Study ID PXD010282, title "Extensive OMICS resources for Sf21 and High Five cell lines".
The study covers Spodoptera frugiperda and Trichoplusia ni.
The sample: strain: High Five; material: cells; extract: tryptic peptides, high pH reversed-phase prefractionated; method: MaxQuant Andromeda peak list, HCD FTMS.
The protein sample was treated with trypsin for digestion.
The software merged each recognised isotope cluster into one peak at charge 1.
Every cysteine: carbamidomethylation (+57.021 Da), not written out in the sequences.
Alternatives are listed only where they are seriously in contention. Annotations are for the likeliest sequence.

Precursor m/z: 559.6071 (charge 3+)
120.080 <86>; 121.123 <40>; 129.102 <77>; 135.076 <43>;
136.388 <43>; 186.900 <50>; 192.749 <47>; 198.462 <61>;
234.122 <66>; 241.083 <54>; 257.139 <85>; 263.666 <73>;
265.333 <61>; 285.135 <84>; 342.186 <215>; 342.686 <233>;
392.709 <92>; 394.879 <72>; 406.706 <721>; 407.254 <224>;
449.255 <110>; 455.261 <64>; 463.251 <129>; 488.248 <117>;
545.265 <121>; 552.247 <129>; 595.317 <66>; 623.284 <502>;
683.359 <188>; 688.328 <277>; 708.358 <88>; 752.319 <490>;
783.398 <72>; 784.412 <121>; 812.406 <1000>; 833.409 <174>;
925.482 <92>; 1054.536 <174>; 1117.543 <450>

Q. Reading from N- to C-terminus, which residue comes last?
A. Arginine (R)

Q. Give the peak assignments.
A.
552.247  y4
623.284  y5
752.319  y6
407.254  b3
683.359  b5
342.186  b5^2+
812.406  b6
406.706  b6^2+
925.482  b7
463.251  b7^2+
1054.536  b8
488.248  y4-CH4SO
688.328  y6-CH4SO
784.412  a6
257.139  int(HF-CO)
285.135  int(HF)
120.080  F immonium

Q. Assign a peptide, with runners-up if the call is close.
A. LRHFEELEATM[+15.9949]ER (high)

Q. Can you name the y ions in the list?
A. y4, y5 and y6.